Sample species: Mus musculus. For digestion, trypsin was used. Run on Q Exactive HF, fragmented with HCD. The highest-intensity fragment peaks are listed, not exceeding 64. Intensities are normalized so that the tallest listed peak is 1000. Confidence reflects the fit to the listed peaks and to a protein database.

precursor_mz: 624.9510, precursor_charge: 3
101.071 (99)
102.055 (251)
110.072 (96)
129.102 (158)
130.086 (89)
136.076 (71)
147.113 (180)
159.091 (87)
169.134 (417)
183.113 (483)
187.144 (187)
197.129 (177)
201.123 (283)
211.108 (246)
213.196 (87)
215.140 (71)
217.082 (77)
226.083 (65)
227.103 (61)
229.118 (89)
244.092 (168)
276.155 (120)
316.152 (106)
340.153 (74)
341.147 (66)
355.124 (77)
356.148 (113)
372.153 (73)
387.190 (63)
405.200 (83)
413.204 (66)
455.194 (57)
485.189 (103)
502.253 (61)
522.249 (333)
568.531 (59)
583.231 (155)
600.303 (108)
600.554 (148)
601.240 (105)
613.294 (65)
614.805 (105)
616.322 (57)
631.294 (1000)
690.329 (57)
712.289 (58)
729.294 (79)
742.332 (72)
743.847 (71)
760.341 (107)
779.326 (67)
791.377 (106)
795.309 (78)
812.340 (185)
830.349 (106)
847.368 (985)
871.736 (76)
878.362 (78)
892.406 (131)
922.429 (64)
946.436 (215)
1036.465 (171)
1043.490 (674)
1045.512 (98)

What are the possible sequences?
EVENEQTPVSEPEEEK
Estimated probability: 99%

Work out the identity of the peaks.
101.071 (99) Q immonium
102.055 (251) a1
110.072 (96) n/a
129.102 (158) y1-H2O
130.086 (89) y1-NH3
136.076 (71) n/a
147.113 (180) y1
159.091 (87) n/a
169.134 (417) int. PV-CO
183.113 (483) n/a
187.144 (187) n/a
197.129 (177) int. PV
201.123 (283) a2
211.108 (246) b2-H2O
213.196 (87) n/a
215.140 (71) n/a
217.082 (77) int. SE
226.083 (65) int. EN-H2O
227.103 (61) int. EP
229.118 (89) b2
244.092 (168) int. EN
276.155 (120) y2
316.152 (106) y5^2
340.153 (74) b3-H2O
341.147 (66) n/a
355.124 (77) n/a
356.148 (113) int. EPE
372.153 (73) y6-NH3^2
387.190 (63) y3-H2O
405.200 (83) y3
413.204 (66) int. PVSE
455.194 (57) n/a
485.189 (103) int. EPEE
502.253 (61) n/a
522.249 (333) y9^2
568.531 (59) n/a
583.231 (155) b5-H2O
600.303 (108) n/a
600.554 (148) n/a
601.240 (105) b5
613.294 (65) n/a
614.805 (105) n/a
616.322 (57) n/a
631.294 (1000) y5
690.329 (57) n/a
712.289 (58) b6-NH3
729.294 (79) b6
742.332 (72) y6-H2O
743.847 (71) n/a
760.341 (107) y6
779.326 (67) n/a
791.377 (106) n/a
795.309 (78) n/a
812.340 (185) b7-H2O
830.349 (106) b7
847.368 (985) y7
871.736 (76) n/a
878.362 (78) n/a
892.406 (131) n/a
922.429 (64) n/a
946.436 (215) y8
1036.465 (171) n/a
1043.490 (674) y9
1045.512 (98) n/a
Probably co-isolated: TLNMTTSPEEK/2 at m/z 625.80, with 215.140: b2; 502.253: y4; 690.329: y6; 791.377: y7; 1036.465: y9